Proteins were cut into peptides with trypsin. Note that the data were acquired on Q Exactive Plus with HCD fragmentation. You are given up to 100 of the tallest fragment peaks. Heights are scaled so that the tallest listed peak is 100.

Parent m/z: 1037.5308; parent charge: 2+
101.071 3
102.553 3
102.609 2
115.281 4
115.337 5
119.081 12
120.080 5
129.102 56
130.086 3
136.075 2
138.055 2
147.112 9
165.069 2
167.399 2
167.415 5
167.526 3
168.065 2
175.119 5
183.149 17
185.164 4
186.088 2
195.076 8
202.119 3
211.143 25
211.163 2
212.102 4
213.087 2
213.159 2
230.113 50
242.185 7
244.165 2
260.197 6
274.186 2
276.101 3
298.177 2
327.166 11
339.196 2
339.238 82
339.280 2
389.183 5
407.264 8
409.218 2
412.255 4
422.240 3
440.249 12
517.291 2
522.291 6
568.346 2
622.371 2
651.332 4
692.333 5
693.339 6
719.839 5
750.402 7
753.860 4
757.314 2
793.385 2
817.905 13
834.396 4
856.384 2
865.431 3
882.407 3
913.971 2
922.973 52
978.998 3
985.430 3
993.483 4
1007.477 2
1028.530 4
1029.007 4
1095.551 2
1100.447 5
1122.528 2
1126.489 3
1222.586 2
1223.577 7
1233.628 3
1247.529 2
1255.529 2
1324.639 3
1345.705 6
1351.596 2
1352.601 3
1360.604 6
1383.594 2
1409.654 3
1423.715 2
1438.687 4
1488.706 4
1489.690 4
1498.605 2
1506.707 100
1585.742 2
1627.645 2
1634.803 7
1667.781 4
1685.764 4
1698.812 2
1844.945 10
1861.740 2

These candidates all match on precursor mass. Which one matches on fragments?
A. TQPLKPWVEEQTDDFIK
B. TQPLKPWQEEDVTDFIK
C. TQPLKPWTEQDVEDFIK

Answer: C, TQPLKPWTEQDVEDFIK. Series b and y, matched ions: 18 for A, 18 for B and 25 for C.

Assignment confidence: 99%
Ion assignments: 101.071 immonium Q | 120.080 immonium F | 129.102 y1-H2O | 130.086 y1-NH3 | 147.112 y1 | 183.149 int(PL-CO) | 202.119 a2 | 211.143 int(PL) | 212.102 b2-H2O | 213.087 b2-NH3 | 230.113 b2 | 242.185 y2-H2O | 260.197 y2 | 327.166 b3 | 339.238 int(PLK) | 407.264 y3 | 412.255 a4 | 422.240 b4-H2O | 440.249 b4 | 522.291 y4 | 568.346 b5 | 622.371 int(PLKPW) | 651.332 y5 | 750.402 y6 | 753.860 y12 2+ | 757.314 int(PWTEQD) | 817.905 y13 2+ | 834.396 b14 2+ | 865.431 y7 | 913.971 y15-H2O 2+ | 922.973 y15 2+ | 993.483 y8 | 1029.007 parent-NH3 2+ | 1122.528 y9 | 1223.577 y10 | 1324.639 b11 | 1409.654 y11 | 1423.715 b12 | 1488.706 y12-H2O | 1489.690 y12-NH3 | 1506.707 y12 | 1634.803 y13 | 1667.781 b14 | 1844.945 y15